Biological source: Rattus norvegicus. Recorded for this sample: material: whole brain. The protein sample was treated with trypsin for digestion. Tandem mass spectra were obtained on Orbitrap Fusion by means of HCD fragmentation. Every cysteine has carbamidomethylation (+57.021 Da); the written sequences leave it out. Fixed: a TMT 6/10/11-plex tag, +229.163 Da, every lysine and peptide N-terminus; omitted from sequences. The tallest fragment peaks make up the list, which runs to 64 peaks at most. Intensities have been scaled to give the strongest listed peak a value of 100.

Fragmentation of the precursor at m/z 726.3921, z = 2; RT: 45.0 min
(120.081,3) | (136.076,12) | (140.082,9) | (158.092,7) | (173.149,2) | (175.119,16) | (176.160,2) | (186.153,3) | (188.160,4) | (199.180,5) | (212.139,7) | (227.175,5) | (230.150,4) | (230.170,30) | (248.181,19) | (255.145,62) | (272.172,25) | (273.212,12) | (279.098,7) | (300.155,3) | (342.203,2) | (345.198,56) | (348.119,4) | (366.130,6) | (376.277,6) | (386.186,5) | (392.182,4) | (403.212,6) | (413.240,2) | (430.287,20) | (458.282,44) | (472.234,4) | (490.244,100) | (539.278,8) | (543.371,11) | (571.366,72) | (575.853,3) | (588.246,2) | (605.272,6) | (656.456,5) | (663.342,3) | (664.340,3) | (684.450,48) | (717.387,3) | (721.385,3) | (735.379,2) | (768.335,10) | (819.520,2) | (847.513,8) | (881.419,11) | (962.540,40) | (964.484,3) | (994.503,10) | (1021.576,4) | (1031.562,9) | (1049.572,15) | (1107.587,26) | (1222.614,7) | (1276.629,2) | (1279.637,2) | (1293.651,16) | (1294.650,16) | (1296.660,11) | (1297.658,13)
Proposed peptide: DLLIYDSMPR
P(correct): 0.99
Mods: only the fixed ones | Elemental formula: C62[13C]4H107N14[15N]O19S | Error: +0.2 ppm | Matched intensity: 80% | Backbone bonds with an ion: 9 of 9 | Source protein: Beta-1-syntrophin (Sntb1, A6HRH8) | Protein's organism: Rattus norvegicus | Measured neutral mass: 1450.770 Da
What each peak is:
(120.081,3) [unknown] | (136.076,12) [imm Y] | (140.082,9) [unknown] | (158.092,7) [y1-NH3] | (173.149,2) [unknown] | (175.119,16) [y1] | (176.160,2) [unknown] | (186.153,3) [unknown] | (188.160,4) [unknown] | (199.180,5) [int. LL-CO] | (212.139,7) [unknown] | (227.175,5) [int. LL] | (230.150,4) [unknown] | (230.170,30) [cleaved tag] | (248.181,19) [unknown] | (255.145,62) [y2-NH3] | (272.172,25) [y2] | (273.212,12) [unknown] | (279.098,7) [int. YD] | (300.155,3) [unknown] | (342.203,2) [unknown] | (345.198,56) [b1] | (348.119,4) [int. YDS-H2O] | (366.130,6) [int. YDS] | (376.277,6) [unknown] | (386.186,5) [y3-NH3] | (392.182,4) [int. IYD] | (403.212,6) [y3] | (413.240,2) [unknown] | (430.287,20) [a2] | (458.282,44) [b2] | (472.234,4) [y4-H2O] | (490.244,100) [y4] | (539.278,8) [unknown] | (543.371,11) [a3] | (571.366,72) [b3] | (575.853,3) [unknown] | (588.246,2) [y5-NH3] | (605.272,6) [y5] | (656.456,5) [a4] | (663.342,3) [unknown] | (664.340,3) [unknown] | (684.450,48) [b4] | (717.387,3) [precursor-H2O++] | (721.385,3) [unknown] | (735.379,2) [unknown] | (768.335,10) [y6] | (819.520,2) [a5] | (847.513,8) [b5] | (881.419,11) [y7] | (962.540,40) [b6] | (964.484,3) [unknown] | (994.503,10) [y8] | (1021.576,4) [a7] | (1031.562,9) [b7-H2O] | (1049.572,15) [b7] | (1107.587,26) [y9] | (1222.614,7) [unknown] | (1276.629,2) [unknown] | (1279.637,2) [unknown] | (1293.651,16) [unknown] | (1294.650,16) [unknown] | (1296.660,11) [unknown] | (1297.658,13) [unknown]